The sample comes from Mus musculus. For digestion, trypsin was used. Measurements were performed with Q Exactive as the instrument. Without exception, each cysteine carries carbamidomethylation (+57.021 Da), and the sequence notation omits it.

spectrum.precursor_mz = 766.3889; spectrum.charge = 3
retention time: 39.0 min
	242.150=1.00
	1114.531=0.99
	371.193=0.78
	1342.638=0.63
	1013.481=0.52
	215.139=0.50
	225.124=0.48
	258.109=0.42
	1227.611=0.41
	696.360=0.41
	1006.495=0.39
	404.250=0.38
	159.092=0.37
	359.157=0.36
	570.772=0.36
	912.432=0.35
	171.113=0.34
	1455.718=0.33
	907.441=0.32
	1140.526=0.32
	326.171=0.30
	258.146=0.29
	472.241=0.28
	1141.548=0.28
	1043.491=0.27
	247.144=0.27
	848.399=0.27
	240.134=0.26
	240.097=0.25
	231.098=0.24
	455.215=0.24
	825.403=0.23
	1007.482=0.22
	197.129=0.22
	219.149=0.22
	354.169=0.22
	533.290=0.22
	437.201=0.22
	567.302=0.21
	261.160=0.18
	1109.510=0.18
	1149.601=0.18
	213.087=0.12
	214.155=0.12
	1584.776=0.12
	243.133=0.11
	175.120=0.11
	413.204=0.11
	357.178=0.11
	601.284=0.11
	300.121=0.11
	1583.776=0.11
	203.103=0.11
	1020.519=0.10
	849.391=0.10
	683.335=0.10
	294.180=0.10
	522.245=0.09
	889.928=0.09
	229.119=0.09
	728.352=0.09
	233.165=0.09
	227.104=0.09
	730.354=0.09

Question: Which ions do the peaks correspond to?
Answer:
  404.25 y3 +KEK
  533.29 y4 +E
  696.36 y5 +Y
  825.40 y6 +E
  413.20 y6²⁺
  912.43 y7 +S
  1013.48 y8 +T
  1114.53 y9 +T
  1227.61 y10 +I
  1342.64 y11 +D
  1455.72 y12 +L
  1583.78 y13 +Q
  907.44 y15²⁺ +TE
  242.15 b2 +IQ
  371.19 b3 +E
  258.15 y2-H2O
  848.40 y14-NH3²⁺
  225.12 b2-NH3
  354.17 b3-NH3
  1584.78 b14-NH3
  214.16 a2
  197.13 int(IT-H2O)
  203.10 int(TT)
  213.09 int(TE-H2O)
  215.14 int(IT)
  229.12 int(LD)
  231.10 int(TE)
  240.10 int(QE-H2O)
  243.13 int(EI)
  258.11 int(QE)
  357.18 int(QLD)
  359.16 int(TEQ)
  472.24 int(QEIT)

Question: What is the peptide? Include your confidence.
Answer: IQEITEQLDITTSEYEKEK, 99%